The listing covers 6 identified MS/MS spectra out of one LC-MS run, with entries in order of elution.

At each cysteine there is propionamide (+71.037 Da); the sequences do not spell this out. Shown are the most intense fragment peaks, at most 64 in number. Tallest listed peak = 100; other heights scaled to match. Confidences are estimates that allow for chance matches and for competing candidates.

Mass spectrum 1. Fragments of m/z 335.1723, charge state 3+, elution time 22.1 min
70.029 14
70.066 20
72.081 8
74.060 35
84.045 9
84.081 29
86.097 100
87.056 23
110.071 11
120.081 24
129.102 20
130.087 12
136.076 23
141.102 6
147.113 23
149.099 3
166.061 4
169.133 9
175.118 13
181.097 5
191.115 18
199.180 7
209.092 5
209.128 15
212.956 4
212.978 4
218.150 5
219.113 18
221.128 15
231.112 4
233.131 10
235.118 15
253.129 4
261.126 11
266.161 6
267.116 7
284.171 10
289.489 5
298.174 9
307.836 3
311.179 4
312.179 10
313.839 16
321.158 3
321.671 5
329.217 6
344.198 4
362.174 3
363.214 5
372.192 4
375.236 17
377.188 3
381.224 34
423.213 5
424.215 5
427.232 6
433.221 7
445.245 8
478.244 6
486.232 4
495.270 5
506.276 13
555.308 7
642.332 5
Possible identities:
- M[+15.9949]LTFNPHK, 99%
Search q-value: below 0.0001 | Neutral mass: 1002.495 Da
Annotated peaks: Imm-P (70.066), y1^2 (74.060), Imm-K-NH3 (84.081), Imm-L/I (86.097), Imm-N (87.056), Imm-H (110.071), Imm-F (120.081), y1-H2O (129.102), y1-NH3 (130.087), y1 (147.113), y3^2 (191.115), a2 (233.131), int. PH (235.118), b2 (261.126), y2-H2O (266.161), y2 (284.171), b3-CH4SO (298.174), precursor-CH4SO^3 (313.839), y5^2 (321.671), b3 (362.174), y3-H2O (363.214), y6^2 (372.192), y3 (381.224), b4-CH4SO (445.245), y4-NH3 (478.244), y4 (495.270), y5 (642.332)

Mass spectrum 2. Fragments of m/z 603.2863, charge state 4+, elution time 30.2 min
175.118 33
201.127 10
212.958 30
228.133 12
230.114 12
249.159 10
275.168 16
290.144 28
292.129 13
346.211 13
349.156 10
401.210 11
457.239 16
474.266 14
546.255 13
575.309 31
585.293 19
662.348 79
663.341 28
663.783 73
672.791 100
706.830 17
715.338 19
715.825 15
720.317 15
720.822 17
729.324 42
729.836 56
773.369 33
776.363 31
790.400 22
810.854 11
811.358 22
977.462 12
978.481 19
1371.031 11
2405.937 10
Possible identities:
- EAGHQGPLHQCDIYQSTQAGAK, 90%
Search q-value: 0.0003 | From protein: Angiotensin-converting enzyme (ACE, P12820) | Neutral mass: 2409.116 Da
Annotated peaks: y2-NH3 (201.127), a3 (230.114), y3 (275.168), int. YQ (292.129), y4 (346.211), y5-NH3 (457.239), y5 (474.266), y6 (575.309), y7 (662.348), b12-H2O^2 (663.783), b12^2 (672.791), b13-H2O^2 (720.317), b13-NH3^2 (720.822), b13^2 (729.324), b8-NH3 (773.369), b8 (790.400), b14^2 (810.854)

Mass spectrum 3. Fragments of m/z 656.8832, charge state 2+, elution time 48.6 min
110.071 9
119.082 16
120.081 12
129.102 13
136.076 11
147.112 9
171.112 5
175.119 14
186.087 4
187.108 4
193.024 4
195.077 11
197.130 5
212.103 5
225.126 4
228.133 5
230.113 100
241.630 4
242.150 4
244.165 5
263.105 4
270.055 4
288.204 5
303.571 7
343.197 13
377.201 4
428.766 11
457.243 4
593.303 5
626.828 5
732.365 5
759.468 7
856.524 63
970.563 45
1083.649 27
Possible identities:
- TQINPTGTVLLR, 99%
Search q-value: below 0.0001 | From protein: Alpha-galactosidase (GLA, E1B725) | Neutral mass: 1311.752 Da
Annotated peaks: y1 (175.119), b2-H2O (212.103), int. IN (228.133), b2 (230.113), int. QI (242.150), y2 (288.204), b3 (343.197), y8^2 (428.766), b4 (457.243), y7 (759.468), y8 (856.524), y9 (970.563), y10 (1083.649)

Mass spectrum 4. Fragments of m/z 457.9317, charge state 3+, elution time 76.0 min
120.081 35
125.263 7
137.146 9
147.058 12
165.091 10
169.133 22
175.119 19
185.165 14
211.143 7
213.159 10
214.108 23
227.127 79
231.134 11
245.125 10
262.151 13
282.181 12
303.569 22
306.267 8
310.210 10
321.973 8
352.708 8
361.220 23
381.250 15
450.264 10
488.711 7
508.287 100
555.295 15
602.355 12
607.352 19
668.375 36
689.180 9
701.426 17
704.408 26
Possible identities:
- APLVCLPVFVSR, 99%
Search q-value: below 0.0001 | Neutral mass: 1370.773 Da
Annotated peaks: Imm-F (120.081), y1 (175.119), int. LV-CO (185.165), int. PL (211.143), int. LV (213.159), y2-NH3 (245.125), y2 (262.151), b3 (282.181), int. PLV (310.210), y6^2 (352.708), y3 (361.220), b4 (381.250), y4 (508.287), b5 (555.295), y10^2 (602.355), y5 (607.352), b6 (668.375), y6 (704.408)

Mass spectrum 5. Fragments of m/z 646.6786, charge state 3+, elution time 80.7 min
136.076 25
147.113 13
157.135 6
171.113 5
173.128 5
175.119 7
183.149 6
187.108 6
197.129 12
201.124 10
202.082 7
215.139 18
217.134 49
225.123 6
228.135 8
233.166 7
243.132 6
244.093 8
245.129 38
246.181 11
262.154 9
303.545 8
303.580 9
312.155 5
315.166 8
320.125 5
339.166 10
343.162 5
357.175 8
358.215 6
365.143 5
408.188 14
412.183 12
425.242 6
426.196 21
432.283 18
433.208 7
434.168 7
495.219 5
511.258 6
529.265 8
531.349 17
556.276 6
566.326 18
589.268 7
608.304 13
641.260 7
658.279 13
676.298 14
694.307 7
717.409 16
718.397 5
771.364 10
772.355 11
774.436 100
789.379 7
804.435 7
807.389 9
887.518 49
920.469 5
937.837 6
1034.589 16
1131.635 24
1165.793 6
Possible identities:
- ELNSYSIPFLGADVSVVK, 99%
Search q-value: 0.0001 | From protein: Saccharopine dehydrogenase-like oxidoreductase (SCCPDH, Q3T067) | Neutral mass: 1937.014 Da
Annotated peaks: Imm-Y (136.076), y1 (147.113), int. LG (171.113), y3^2 (173.128), int. VS (187.108), int. SI (201.124), int. NS (202.082), a2 (215.139), int. PF-CO (217.134), b2-H2O (225.123), int. LN (228.135), b2 (243.132), int. GAD (244.093), int. PF (245.129), y2 (246.181), int. LNS (315.166), b3-H2O (339.166), int. GADV (343.162), b3 (357.175), int. IPF (358.215), int. NSY (365.143), b4-H2O (426.196), y4 (432.283), y5 (531.349), y11^2 (566.326), b5-H2O (589.268), b6-H2O (676.298), b6 (694.307), y7 (717.409), y8 (774.436), b7-H2O (789.379), b7 (807.389), y9 (887.518), y10 (1034.589), y11 (1131.635)

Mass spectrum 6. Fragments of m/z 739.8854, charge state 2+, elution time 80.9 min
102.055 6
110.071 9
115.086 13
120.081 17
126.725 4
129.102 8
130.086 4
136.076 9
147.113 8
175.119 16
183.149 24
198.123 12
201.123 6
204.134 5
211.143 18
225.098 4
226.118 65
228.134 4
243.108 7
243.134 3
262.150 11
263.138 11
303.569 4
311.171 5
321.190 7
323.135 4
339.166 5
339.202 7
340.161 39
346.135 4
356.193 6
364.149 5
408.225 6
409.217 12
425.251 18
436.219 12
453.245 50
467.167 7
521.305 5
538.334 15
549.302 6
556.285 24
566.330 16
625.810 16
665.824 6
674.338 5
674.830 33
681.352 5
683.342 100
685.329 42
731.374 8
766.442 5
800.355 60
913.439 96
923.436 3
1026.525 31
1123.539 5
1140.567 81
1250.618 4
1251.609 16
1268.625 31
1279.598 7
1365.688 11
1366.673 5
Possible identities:
- IPQNIIDEFFSR, 99%
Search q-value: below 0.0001 | From protein: V-type proton ATPase subunit B, kidney isoform (ATP6V1B1, P31407) | Neutral mass: 1477.756 Da
Annotated peaks: Imm-E (102.055), Imm-F (120.081), y1 (175.119), a2 (183.149), int. PQ-CO (198.123), b2 (211.143), int. PQ (226.118), int. NI (228.134), int. QN (243.108), y2 (262.150), b3-H2O (321.190), b3 (339.202), int. PQN (340.161), int. QNI (356.193), y3 (409.217), a4 (425.251), b4-NH3 (436.219), b4 (453.245), a5 (538.334), b5-NH3 (549.302), y4 (556.285), b5 (566.330), y10-H2O^2 (625.810), y11-H2O^2 (674.338), y11-NH3^2 (674.830), int. PQNIID (681.352), y11^2 (683.342), y5 (685.329), precursor-NH3^2 (731.374), y6 (800.355), y7 (913.439), y8 (1026.525), y9-NH3 (1123.539), y9 (1140.567), y10-H2O (1250.618), y10 (1268.625), y11 (1365.688)

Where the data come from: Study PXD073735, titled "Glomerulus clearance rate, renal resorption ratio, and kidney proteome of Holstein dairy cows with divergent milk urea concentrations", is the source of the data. The sample material stems from Bos taurus. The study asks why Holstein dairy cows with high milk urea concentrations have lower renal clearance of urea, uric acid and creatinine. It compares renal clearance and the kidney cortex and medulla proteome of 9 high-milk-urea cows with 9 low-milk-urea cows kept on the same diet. Conditions of this sample: strain: German Holstein; material: kidney cortex and medulla; medium: total mixed ration, 15% crude protein. For digestion, trypsin was used. Which instrument? Q Exactive HF.